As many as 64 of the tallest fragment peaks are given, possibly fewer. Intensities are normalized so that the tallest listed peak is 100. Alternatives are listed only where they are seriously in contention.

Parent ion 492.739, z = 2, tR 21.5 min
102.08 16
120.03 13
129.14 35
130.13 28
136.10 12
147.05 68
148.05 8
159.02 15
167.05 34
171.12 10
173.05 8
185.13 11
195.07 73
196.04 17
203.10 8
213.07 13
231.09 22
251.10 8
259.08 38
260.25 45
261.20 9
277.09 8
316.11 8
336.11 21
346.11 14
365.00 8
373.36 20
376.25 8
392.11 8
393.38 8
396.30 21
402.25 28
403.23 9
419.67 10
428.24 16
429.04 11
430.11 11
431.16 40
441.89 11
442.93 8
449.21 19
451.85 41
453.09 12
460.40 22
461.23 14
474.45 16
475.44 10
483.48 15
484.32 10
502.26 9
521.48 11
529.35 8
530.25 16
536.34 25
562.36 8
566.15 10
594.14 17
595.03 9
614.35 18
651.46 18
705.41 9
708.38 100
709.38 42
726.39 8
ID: EM[Oxidation]GDYLLK (0.99)
Mods: oxidation on M2
Share of listed intensity explained: 43%
Bonds covered: 7 of 7
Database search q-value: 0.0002
From protein: Aminotransferase class-III (Ccel_1814, B8I321)
Taxon: Ruminiclostridium cellulolyticum
Fragment assignments: 102.08 [a1]; 129.14 [y1-H2O]; 136.10 [imm(Y)]; 147.05 [y1]; 259.08 [b2-H2O]; 260.25 [y2]; 277.09 [b2]; 316.11 [b3-H2O]; 373.36 [y3]; 428.24 [y7 2+]; 431.16 [b4-H2O]; 449.21 [b4]; 536.34 [y4]; 594.14 [b5-H2O]; 651.46 [y5]; 708.38 [y6]; 709.38 [y6 13C]

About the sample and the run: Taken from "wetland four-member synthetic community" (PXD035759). Recorded for this sample: organism: Ruminiclostridium cellulolyticum + Desulfovibrio vulgaris + Methanospirillum hungatei + Methanosaeta concilii; strain: H10 + Hildenborough + JF-1 + GP6; material: cells (quad-culture cell pellet); medium: modified VM medium with 10 g/L cellulose. Digestion enzyme: trypsin. Which instrument and fragmentation? LTQ Orbitrap Elite and HCD. Fragment masses are of low resolution, good to about 0.5 m/z.